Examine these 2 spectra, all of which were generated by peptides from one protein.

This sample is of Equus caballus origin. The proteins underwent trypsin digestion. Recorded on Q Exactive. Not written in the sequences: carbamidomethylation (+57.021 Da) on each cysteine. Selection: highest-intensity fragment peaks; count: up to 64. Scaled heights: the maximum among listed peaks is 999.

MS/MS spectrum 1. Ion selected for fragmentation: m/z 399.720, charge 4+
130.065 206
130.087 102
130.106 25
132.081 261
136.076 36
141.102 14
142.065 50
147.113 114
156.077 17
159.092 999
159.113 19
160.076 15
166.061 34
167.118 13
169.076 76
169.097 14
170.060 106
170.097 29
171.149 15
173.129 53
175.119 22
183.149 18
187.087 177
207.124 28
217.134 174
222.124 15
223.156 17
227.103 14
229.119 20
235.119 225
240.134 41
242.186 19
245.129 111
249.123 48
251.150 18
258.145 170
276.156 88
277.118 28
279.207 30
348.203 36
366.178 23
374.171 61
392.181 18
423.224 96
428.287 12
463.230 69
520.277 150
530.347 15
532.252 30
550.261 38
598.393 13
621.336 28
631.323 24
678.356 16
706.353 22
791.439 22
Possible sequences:
1. IKPHIDSVWPFEK, 99%
Fragment matches:
130.065 206 ?
130.087 102 y1-NH3
130.106 25 ?
132.081 261 ?
136.076 36 ?
141.102 14 ?
142.065 50 ?
147.113 114 y1
156.077 17 ?
159.092 999 W immonium
159.113 19 ?
160.076 15 ?
166.061 34 ?
167.118 13 ?
169.076 76 ?
169.097 14 ?
170.060 106 ?
170.097 29 ?
171.149 15 ?
173.129 53 ?
175.119 22 ?
183.149 18 ?
187.087 177 ?
207.124 28 int(PH-CO)
217.134 174 int(PF-CO)
222.124 15 ?
223.156 17 int(HI-CO)
227.103 14 ?
229.119 20 int(ID)
235.119 225 int(PH)
240.134 41 ?
242.186 19 b2
245.129 111 int(PF)
249.123 48 int(FE-CO)
251.150 18 int(HI)
258.145 170 y2-H2O
276.156 88 y2
277.118 28 int(FE)
279.207 30 ?
348.203 36 int(PHI)
366.178 23 int(HID)
374.171 61 int(PFE)
392.181 18 ?
423.224 96 y3
428.287 12 ?
463.230 69 int(PHID)
520.277 150 y4
530.347 15 ?
532.252 30 ?
550.261 38 int(PHIDS)
598.393 13 ?
621.336 28 ?
631.323 24 ?
678.356 16 ?
706.353 22 y5
791.439 22 b7

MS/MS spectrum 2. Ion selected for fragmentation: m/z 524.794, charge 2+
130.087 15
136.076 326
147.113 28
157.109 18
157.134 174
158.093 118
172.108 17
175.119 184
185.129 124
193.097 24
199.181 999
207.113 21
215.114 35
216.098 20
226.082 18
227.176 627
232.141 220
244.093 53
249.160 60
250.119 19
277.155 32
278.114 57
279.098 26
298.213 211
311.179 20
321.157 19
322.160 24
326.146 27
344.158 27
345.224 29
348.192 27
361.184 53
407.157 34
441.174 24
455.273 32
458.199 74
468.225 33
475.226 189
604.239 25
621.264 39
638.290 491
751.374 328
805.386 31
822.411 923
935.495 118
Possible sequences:
1. LLALYNEGR, 99%
Fragment matches:
130.087 15 ?
136.076 326 Y immonium
147.113 28 ?
157.109 18 y1-H2O
157.134 174 int(LA-CO)
158.093 118 y1-NH3
172.108 17 ?
175.119 184 y1
185.129 124 int(LA)
193.097 24 ?
199.181 999 a2
207.113 21 ?
215.114 35 y2-NH3
216.098 20 int(NE-CO)
226.082 18 int(NE-H2O)
227.176 627 b2
232.141 220 y2
244.093 53 int(NE)
249.160 60 int(LY-CO)
250.119 19 int(YN-CO)
277.155 32 int(LY)
278.114 57 int(YN)
279.098 26 ?
298.213 211 b3
311.179 20 ?
321.157 19 ?
322.160 24 ?
326.146 27 ?
344.158 27 y3-NH3
345.224 29 ?
348.192 27 int(ALY)
361.184 53 y3
407.157 34 int(YNE)
441.174 24 ?
455.273 32 ?
458.199 74 y4-NH3
468.225 33 ?
475.226 189 y4
604.239 25 ?
621.264 39 y5-NH3
638.290 491 y5
751.374 328 y6
805.386 31 y7-NH3
822.411 923 y7
935.495 118 y8

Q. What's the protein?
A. Synaptic vesicle membrane protein VAT-1 homolog (VAT1, F6XC16).

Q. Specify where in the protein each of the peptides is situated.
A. LLALYNEGR (352-360), IKPHIDSVWPFEK (361-373).

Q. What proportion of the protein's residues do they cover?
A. Residue count: 22 covered of 422 total (5%).